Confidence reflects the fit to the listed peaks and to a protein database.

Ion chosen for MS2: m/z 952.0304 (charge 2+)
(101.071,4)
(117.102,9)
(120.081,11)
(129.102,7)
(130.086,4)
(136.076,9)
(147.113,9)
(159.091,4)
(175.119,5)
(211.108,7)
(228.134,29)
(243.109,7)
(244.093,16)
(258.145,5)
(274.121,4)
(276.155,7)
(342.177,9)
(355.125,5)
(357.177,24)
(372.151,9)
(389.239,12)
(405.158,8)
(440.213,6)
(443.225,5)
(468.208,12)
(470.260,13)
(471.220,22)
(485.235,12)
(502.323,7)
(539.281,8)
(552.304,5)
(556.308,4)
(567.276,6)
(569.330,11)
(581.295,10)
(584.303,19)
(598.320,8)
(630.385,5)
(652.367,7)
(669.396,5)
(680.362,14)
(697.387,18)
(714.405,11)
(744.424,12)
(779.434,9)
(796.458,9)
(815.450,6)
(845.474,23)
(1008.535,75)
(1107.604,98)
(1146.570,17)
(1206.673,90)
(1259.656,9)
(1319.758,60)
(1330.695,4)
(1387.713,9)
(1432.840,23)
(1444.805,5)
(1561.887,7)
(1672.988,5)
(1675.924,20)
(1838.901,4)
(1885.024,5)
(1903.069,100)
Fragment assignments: {"y1 +K": 147.113, "y2 +E": 276.155, "y3 +L": 389.239, "y4 +L": 502.323, "y5 +Q": 630.385, "y6 +N": 744.424, "y7 +T": 845.474, "y8 +Y": 1008.535, "y9 +V": 1107.604, "y10 +V": 1206.673, "y11 +L": 1319.758, "y12 +L": 1432.840, "y13 +E": 1561.887, "y14 +N": 1675.924, "b2 +VQ": 228.134, "b3 +N": 342.177, "b4 +E": 471.220, "b5 +L": 584.303, "b6 +L": 697.387, "b7 +V": 796.458, "y1-H2O": 129.102, "y1-NH3": 130.086, "y2-H2O": 258.145, "b2-NH3": 211.108, "b5-NH3": 567.276, "b6-NH3": 680.362, "b7-NH3": 779.434, "a4": 443.225, "a5": 556.308, "a6": 669.396, "QN internal": 243.109, "NE internal": 244.093, "NEL internal": 357.177, "QNE internal": 372.151, "NELL internal": 470.260, "QNEL internal": 485.235, "Q immonium": 101.071, "Y immonium": 136.076}
Likeliest peptide: VQNELLVVYTNQLLEK
Reliability: 99%
Mods: none
Elemental formula: C86H143N21O27
Monoisotopic mass: 1902.0462 Da
Explained intensity: 71%
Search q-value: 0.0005
Neutral mass: 1902.046 Da
Residues the ladder does not order: V1-Q2

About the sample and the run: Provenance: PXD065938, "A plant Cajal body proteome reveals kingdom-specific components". The biological material was derived from Nicotiana benthamiana. Cleavage enzyme: trypsin. Processing: isotope clusters collapsed and converted to charge 1; other peaks left as measured.